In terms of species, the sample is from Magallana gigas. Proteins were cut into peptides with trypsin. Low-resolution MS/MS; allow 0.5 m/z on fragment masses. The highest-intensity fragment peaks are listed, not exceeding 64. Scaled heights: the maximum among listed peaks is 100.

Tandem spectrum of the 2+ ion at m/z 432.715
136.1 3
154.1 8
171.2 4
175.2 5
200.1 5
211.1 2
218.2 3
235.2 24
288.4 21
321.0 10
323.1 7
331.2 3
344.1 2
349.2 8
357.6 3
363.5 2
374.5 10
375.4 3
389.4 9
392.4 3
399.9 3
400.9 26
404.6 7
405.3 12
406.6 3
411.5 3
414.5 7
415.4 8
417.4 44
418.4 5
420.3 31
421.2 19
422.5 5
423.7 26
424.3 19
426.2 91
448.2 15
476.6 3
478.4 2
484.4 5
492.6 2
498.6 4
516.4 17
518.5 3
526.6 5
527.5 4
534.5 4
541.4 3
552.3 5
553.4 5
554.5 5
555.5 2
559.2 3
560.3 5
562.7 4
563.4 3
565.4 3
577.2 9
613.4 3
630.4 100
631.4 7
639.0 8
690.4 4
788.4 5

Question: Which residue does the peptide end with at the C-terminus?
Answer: Arginine [R].

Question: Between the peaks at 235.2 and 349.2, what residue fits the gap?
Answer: They sit 114.0 apart, and that matches asparagine (N) (residue mass 114.0).

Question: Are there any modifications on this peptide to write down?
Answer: Yes: oxidation on M2.

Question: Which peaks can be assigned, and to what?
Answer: 175.2 is y1; 235.2 is b2; 288.4 is y2; 331.2 is b3-H2O; 349.2 is b3; 389.4 is y6++; 417.4 is y3; 418.4 is y3 isotope; 423.7 is parent-H2O++; 448.2 is b4; 516.4 is y4; 559.2 is b5-H2O; 560.3 is b5-NH3; 577.2 is b5; 613.4 is y5-NH3; 630.4 is y5; 631.4 is y5 isotope; 690.4 is b6

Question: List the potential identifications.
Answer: SM(ox)NVELR (very high, 99%)

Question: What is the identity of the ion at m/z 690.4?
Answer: Peak at m/z 690.4, assigned b6: the first 6 residues (SMNVEL), charge 1+.

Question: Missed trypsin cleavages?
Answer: There are none.

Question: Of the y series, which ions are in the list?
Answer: y1, y2, y3, y4, y5 and y6.

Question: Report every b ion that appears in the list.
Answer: b2, b3, b4, b5 and b6.